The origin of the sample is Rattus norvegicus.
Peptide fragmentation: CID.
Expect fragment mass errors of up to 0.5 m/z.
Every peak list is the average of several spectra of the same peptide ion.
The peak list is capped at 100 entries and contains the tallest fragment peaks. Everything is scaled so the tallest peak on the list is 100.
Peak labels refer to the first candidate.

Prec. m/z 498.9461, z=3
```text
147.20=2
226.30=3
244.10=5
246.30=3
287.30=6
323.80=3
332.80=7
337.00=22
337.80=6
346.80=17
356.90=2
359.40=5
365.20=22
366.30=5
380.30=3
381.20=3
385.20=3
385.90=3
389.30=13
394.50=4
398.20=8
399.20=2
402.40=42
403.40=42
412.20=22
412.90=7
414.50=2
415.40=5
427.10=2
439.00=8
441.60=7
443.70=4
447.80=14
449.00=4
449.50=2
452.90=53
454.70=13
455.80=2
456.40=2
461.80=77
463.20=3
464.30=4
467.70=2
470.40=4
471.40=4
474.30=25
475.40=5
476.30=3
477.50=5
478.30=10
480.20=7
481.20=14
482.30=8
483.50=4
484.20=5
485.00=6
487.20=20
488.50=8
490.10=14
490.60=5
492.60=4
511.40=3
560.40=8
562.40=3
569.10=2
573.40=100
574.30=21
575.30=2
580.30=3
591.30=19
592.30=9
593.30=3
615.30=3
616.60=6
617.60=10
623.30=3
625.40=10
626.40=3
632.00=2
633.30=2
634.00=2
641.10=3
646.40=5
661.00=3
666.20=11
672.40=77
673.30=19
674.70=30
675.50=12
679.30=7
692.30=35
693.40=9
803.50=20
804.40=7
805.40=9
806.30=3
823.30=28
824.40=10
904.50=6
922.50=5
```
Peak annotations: 147.20 is y1+, 474.30 is y4+, 573.40 is y5+, 672.40 is y6+, 337.00 is y6++, 803.50 is y7+, 402.40 is y7++, 904.50 is y8+, 452.90 is y8++, 244.10 is b2+, 478.30 is b4+, 591.30 is b5+, 692.30 is b6+, 346.80 is b6++, 823.30 is b7+, 412.20 is b7++, 922.50 is b8+, 461.80 is b8++, 625.40 is b11++, 805.40 is b7-H2O+, 475.40 is y4+ isotope, 592.30 is b5+ isotope, 673.30 is y6+ isotope, 693.40 is b6+ isotope, 804.40 is y7+ isotope, 806.30 is b7-H2O+ isotope, 824.40 is b7+ isotope
Proposed sequence: DKSFLTMVVDIVK
Confidence in the match: confident
Modifications: none; Formula: C68H115N15O20S; Matched intensity: 57%; Order not shown by the fragments: D1-K2, S3-F4, D10-I11